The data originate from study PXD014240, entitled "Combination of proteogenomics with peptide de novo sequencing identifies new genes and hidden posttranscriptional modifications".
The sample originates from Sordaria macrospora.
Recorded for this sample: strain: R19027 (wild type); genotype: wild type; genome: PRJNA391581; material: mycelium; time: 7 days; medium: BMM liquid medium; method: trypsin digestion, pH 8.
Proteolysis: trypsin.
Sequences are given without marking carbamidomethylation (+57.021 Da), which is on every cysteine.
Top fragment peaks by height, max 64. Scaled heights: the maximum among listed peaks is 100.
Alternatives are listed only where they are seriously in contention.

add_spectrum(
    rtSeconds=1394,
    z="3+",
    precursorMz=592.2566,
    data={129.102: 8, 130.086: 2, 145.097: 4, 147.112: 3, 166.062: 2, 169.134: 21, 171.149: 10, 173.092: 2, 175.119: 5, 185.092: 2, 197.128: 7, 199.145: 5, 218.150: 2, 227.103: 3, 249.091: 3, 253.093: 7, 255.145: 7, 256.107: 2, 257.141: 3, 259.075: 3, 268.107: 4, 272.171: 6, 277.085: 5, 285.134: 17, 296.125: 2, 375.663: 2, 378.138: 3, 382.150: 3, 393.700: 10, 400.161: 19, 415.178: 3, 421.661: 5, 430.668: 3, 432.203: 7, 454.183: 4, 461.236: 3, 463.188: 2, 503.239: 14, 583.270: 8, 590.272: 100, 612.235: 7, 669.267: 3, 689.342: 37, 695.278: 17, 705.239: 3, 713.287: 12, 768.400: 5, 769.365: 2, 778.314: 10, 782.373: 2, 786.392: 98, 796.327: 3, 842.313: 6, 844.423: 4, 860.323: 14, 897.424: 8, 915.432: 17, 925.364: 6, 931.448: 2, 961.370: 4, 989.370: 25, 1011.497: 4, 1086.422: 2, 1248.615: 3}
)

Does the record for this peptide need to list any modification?
Yes; oxidation on M7.

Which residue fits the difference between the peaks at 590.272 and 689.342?
Between the peaks lies a gap of 99.070, matching valine (V), for which the residue mass is 99.068.

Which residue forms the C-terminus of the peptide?
R, arginine.

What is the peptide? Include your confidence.
1) FHDPDTM[+15.9949]EPVSACPR	almost certain, 99%

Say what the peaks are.
ion	m/z
internal PV-28	169.134
y1	175.119
internal PV	197.128
internal EP	227.103
internal TM[+15.9949]	249.091
internal HD	253.093
y2-17	255.145
a2	257.141
internal M[+15.9949]E-18	259.075
y2	272.171
internal M[+15.9949]E	277.085
b2	285.134
b3-18	382.150
y7^2+	393.700
b3	400.161
y3-17	415.178
b7-18^2+	421.661
b7^2+	430.668
y3	432.203
y4	503.239
y5	590.272
b5	612.235
y6	689.342
b6-18	695.278
b6	713.287
y7-17	769.365
y7	786.392
b7-64	796.327
b7-18	842.313
b7	860.323
y8-18	897.424
y8	915.432
b8-64	925.364
a8	961.370
b8	989.370
b9	1086.422

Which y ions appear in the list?
y1, y2, y3, y4, y5, y6, y7 and y8.

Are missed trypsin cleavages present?
Count: 0.

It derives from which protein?
Glutamine synthetase (SMACR_05987, A0A8S8ZW67), residues 91 to 105.